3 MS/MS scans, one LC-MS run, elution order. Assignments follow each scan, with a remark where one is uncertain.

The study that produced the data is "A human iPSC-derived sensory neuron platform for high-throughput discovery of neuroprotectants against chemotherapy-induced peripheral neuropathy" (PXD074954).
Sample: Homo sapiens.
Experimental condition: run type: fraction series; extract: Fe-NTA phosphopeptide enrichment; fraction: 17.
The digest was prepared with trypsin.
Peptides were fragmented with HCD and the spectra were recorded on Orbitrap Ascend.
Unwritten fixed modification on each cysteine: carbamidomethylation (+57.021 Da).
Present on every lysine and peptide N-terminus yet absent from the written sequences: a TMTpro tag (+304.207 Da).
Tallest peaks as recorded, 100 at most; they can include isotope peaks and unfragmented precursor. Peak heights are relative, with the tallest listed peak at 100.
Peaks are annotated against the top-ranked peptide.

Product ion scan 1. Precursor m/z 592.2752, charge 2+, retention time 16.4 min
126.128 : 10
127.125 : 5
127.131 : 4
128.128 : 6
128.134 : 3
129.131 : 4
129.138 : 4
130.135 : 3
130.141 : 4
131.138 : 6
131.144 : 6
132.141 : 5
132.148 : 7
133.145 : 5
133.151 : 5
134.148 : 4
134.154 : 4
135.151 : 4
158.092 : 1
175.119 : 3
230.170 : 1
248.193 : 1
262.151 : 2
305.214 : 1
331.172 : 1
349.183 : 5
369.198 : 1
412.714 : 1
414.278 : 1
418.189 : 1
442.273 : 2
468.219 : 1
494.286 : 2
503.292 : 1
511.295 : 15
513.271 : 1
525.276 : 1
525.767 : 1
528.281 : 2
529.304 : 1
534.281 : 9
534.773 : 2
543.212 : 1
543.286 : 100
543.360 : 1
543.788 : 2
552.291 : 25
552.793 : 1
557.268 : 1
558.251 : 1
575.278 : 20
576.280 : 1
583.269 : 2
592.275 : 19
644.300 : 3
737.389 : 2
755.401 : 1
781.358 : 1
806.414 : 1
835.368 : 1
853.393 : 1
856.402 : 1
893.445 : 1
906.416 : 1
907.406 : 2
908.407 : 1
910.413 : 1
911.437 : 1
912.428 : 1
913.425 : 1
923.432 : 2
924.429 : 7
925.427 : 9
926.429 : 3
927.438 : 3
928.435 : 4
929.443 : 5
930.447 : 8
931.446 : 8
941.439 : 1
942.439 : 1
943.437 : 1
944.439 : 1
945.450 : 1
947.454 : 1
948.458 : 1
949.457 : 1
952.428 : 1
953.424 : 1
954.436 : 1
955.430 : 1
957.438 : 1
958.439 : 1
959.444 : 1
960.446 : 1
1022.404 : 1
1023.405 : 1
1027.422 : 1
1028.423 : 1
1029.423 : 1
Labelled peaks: 175.119 is y1, 262.151 is y2, 349.183 is y3, 575.278 is y5, 442.273 is b1, 835.368 is b4, 418.189 is b4++, 158.092 is y1-NH3, 331.172 is y3-H2O, 557.268 is y5-H2O, 558.251 is y5-NH3, 644.300 is y6-H3PO4, 511.295 is b2-H3PO4, 737.389 is b4-H3PO4, 369.198 is b4-H3PO4++, 412.714 is b5-H3PO4++, 414.278 is a1, 543.286 is parent-H3PO4++, 583.269 is parent-H2O++, 592.275 is parent++, 305.214 is intact tag, 126.128 is reporter ion, 127.125 is reporter ion, 127.131 is reporter ion, 128.128 is reporter ion, 128.134 is reporter ion, 129.131 is reporter ion, 129.138 is reporter ion, 130.135 is reporter ion, 130.141 is reporter ion, 131.138 is reporter ion, 131.144 is reporter ion, 132.141 is reporter ion, 132.148 is reporter ion, 133.145 is reporter ion, 133.151 is reporter ion, 134.148 is reporter ion, 134.154 is reporter ion, 135.151 is reporter ion, 543.788 is parent-H3PO4++ isotope, 576.280 is y5 isotope
Proposed sequence: HS[Phospho]PESSR
Confidence in the match: very strong
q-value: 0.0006

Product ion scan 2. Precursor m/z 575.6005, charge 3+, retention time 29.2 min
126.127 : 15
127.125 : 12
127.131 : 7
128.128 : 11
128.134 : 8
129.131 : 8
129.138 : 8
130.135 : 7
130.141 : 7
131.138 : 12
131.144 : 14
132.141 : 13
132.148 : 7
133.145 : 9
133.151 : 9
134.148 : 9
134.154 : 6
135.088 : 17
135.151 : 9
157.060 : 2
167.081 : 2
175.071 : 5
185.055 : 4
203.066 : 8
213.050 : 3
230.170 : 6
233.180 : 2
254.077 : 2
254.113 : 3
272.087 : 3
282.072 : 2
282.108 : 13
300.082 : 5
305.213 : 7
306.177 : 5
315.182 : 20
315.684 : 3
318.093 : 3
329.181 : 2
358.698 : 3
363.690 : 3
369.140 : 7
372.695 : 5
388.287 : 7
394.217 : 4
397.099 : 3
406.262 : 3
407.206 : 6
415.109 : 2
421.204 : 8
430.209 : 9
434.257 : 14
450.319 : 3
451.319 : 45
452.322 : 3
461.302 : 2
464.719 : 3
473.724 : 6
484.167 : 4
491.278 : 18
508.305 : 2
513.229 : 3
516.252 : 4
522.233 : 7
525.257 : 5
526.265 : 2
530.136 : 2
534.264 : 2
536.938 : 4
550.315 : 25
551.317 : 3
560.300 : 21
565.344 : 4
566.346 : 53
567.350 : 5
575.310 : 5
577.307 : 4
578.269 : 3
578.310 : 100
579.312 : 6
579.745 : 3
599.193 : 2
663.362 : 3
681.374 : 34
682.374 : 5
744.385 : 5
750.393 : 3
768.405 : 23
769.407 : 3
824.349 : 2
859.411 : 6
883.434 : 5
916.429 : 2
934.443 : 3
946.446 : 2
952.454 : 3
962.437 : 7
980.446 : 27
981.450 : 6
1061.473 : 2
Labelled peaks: 451.319 is y1, 566.346 is y2, 681.374 is y3, 768.405 is y4, 883.434 is y5, 434.257 is b1, 491.278 is b2, 578.310 is b3, 663.362 is y3-H2O, 750.393 is y4-H2O, 952.454 is y6-H3PO4, 525.257 is y7-H3PO4++, 560.300 is b3-H2O, 744.385 is b5-H3PO4, 824.349 is b5-H2O, 859.411 is b6-H3PO4, 946.446 is b7-H3PO4, 1061.473 is b8-H3PO4, 406.262 is a1, 550.315 is a3, 175.071 is int(DS-CO), 185.055 is int(DS-H2O), 203.066 is int(DS), 300.082 is int(DSD-H2O), 318.093 is int(DSD), 305.213 is intact tag, 126.127 is reporter ion, 127.125 is reporter ion, 127.131 is reporter ion, 128.128 is reporter ion, 128.134 is reporter ion, 129.131 is reporter ion, 129.138 is reporter ion, 130.135 is reporter ion, 130.141 is reporter ion, 131.138 is reporter ion, 131.144 is reporter ion, 132.141 is reporter ion, 132.148 is reporter ion, 133.145 is reporter ion, 133.151 is reporter ion, 134.148 is reporter ion, 134.154 is reporter ion, 135.151 is reporter ion, 452.322 is y1 isotope, 551.317 is a3 isotope, 567.350 is y2 isotope, 579.312 is b3 isotope, 682.374 is y3 isotope, 769.407 is y4 isotope
Proposed sequence: EGSPS[Phospho]DSDDK
Confidence in the match: strong
Could also be: EGS[Phospho]PSDSDDK (very weak)
Localization is not certain.
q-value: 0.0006

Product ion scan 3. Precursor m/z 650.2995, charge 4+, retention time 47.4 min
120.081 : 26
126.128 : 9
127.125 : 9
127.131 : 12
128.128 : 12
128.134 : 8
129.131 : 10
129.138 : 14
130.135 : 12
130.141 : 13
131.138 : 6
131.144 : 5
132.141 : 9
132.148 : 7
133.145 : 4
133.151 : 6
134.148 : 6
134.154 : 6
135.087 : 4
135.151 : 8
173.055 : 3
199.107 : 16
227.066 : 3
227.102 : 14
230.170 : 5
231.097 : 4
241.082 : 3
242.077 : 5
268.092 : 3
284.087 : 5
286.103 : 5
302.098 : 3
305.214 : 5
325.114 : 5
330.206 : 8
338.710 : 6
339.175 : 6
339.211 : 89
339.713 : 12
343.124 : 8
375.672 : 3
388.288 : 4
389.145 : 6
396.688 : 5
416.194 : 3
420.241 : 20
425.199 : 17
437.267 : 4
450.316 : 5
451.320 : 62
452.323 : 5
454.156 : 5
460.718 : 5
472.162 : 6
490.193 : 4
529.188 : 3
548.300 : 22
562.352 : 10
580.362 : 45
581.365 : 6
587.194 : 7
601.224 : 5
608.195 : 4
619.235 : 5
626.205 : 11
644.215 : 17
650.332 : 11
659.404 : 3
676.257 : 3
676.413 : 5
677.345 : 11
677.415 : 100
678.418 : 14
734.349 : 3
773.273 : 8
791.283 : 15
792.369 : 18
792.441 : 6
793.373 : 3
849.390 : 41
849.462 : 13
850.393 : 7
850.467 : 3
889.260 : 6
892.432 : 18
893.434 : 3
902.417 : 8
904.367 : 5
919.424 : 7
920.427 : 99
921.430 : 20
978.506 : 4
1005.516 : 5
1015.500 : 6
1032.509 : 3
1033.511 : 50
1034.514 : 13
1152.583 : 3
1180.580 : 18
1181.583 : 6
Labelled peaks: 451.320 is y1, 580.362 is y2, 677.415 is y3, 339.211 is y3++, 792.441 is y4, 849.462 is y5, 978.506 is y6, 420.241 is b1, 548.300 is b2, 677.345 is b3, 792.369 is b4, 849.390 is b5, 920.427 is b6, 1033.511 is b7, 1180.580 is b8, 562.352 is y2-H2O, 659.404 is y3-H2O, 330.206 is y3-H2O++, 734.349 is y11-H3PO4++, 902.417 is b6-H2O, 1015.500 is b7-H2O, 892.432 is a6, 1005.516 is a7, 1152.583 is a8, 173.055 is int(DG), 199.107 is int(PE-CO), 227.102 is int(PE), 231.097 is int(TE), 284.087 is int(EDG-H2O), 302.098 is int(EDG), 120.081 is immonium F, 305.214 is intact tag, 126.128 is reporter ion, 127.125 is reporter ion, 127.131 is reporter ion, 128.128 is reporter ion, 128.134 is reporter ion, 129.131 is reporter ion, 129.138 is reporter ion, 130.135 is reporter ion, 130.141 is reporter ion, 131.138 is reporter ion, 131.144 is reporter ion, 132.141 is reporter ion, 132.148 is reporter ion, 133.145 is reporter ion, 133.151 is reporter ion, 134.148 is reporter ion, 134.154 is reporter ion, 135.151 is reporter ion, 339.713 is y3++ isotope, 452.323 is y1 isotope, 581.365 is y2 isotope, 678.418 is y3 isotope, 793.373 is b4 isotope, 850.393 is b5 isotope, 850.467 is y5 isotope, 893.434 is a6 isotope, 921.430 is b6 isotope, 1034.514 is b7 isotope, 1181.583 is b8 isotope
Proposed sequence: DQEDGALFGS[Phospho]DTEGDPEK
Confidence in the match: moderate
Could also be: DQEDGALFGSDT[Phospho]EGDPEK (very weak)
Localization is not certain.